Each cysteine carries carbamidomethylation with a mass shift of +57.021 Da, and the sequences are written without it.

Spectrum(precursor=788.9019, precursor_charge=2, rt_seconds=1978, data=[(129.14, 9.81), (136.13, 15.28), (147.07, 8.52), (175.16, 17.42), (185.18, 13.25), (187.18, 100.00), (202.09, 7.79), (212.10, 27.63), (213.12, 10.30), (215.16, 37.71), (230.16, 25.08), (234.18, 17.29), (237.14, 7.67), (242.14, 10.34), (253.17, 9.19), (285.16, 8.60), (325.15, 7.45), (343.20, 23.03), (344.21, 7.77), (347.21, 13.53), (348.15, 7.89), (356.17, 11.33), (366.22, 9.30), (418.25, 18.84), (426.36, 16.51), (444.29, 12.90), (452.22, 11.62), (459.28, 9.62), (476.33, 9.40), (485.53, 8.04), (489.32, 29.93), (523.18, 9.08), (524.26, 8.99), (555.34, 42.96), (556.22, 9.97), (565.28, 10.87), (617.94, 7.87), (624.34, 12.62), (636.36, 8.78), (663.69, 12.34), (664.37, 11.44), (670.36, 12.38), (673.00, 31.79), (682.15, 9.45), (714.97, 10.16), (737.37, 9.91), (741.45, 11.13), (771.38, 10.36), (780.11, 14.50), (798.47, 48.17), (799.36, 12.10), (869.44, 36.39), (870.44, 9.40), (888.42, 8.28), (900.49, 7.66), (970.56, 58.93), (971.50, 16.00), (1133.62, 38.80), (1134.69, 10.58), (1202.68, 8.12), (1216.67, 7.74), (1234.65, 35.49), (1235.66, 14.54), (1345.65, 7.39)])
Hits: {"TLQTYTAGADHALSK": 0.99}
Formula: C68H109N19O24; Share of listed intensity explained: 63%; Cleavages seen: 13 of 14; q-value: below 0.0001; From protein: Phosphoribosylaminoimidazole-succinocarboxamide synthase (purC, A0R4I0); Neutral mass: 1575.789 Da; Stretches of unproven order: T1-L2
What each peak is:
- 147.07: y1
- 234.18: y2
- 347.21: y3
- 418.25: y4
- 555.34: y5
- 670.36: y6
- 741.45: y7
- 798.47: y8
- 869.44: y9
- 970.56: y10
- 1133.62: y11
- 1234.65: y12
- 617.94: y12^2+
- 682.15: y13^2+
- 215.16: b2
- 343.20: b3
- 444.29: b4
- 129.14: y1-18
- 1216.67: y12-18
- 1345.65: y13-17
- 325.15: b3-18
- 187.18: a2
- 426.36: b4-18 or y9-18^2+
- 780.11: prec-18^2+
- 136.13: immonium Y
- 556.22: y5 M+1
- 799.36: y8 M+1
- 870.44: y9 M+1
- 971.50: y10 M+1
- 1134.69: y11 M+1
- 1235.66: y12 M+1

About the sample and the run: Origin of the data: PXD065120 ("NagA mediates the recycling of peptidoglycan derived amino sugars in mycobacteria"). Sample from Mycolicibacterium smegmatis. The sample: material: whole cells; medium: Middlebrook 7H9; time: mid-exponential phase (OD600 0.8); genotype: nagA deletion mutant. Digestion: trypsin. Acquisition was done on Orbitrap Fusion. Expect fragment mass errors of up to 0.5 m/z.